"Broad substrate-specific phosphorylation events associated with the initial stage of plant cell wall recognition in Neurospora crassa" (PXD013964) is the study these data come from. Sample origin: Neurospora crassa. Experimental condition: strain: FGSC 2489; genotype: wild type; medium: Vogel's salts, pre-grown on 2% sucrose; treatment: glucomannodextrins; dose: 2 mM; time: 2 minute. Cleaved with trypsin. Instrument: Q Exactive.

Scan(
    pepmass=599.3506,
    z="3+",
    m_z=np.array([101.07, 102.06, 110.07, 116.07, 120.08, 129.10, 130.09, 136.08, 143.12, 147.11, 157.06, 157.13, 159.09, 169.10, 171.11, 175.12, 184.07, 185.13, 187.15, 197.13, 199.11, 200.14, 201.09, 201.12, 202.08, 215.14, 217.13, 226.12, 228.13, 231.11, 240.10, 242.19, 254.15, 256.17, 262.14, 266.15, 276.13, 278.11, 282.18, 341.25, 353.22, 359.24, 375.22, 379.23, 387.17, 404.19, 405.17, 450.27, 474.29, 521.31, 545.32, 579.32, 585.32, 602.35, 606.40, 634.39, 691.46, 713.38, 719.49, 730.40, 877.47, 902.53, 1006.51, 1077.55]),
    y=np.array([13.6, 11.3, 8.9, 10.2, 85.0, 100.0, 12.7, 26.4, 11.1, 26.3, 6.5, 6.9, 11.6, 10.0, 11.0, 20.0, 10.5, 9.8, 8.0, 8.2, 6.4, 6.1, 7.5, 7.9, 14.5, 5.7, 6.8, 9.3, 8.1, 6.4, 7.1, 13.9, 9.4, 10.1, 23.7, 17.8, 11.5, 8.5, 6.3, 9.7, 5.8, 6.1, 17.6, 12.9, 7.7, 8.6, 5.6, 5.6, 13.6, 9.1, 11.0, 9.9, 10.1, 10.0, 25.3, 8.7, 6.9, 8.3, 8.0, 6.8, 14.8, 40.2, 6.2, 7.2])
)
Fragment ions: 147.11: y1 +K, 262.14: y2 +D, 375.22: y3 +L, 474.29: y4 +V, 602.35: y5 +Q, 730.40: y6 +Q, 877.47: y7 +F, 1006.51: y8 +Q(deam), 1077.55: y9 +A, 242.19: b2 +LK, 341.25: b3 +V, 606.40: b6 +PPA, 719.49: b7 +L, 129.10: y1-H2O, 130.09: y1-NH3, 585.32: y5-NH3, 713.38: y6-NH3, 902.53: b9-NH3, 256.17: int. ALA, 266.15: int. PPA, 282.18: int. PAL, 353.22: int. PALA, 379.23: int. PPAL, 404.19: int. FQQ, 405.17: int. Q(deam)FQ, 450.27: int. PPALA, 579.32: int. PPALAQ(deam), 101.07: imm(Q), 120.08: imm(F)
Potential peptides:
* LKVPPALAQ(deam)FQQVLDK 0.90
* LKVPPALAQFQQVLDK with an M+1 precursor 0.10
A deamidated peptide is hard to tell from a heavier isotope of the unmodified one.
Modified residues: deamidation on Q9
Elemental formula: C84H138N20O23
Theoretical neutral mass: 1795.0244 Da
Bonds covered: 12 of 15
From protein: 60S ribosomal protein L8 (NCU04779, Q7S630)
Location: 21-36
Observed mass: 1795.030 Da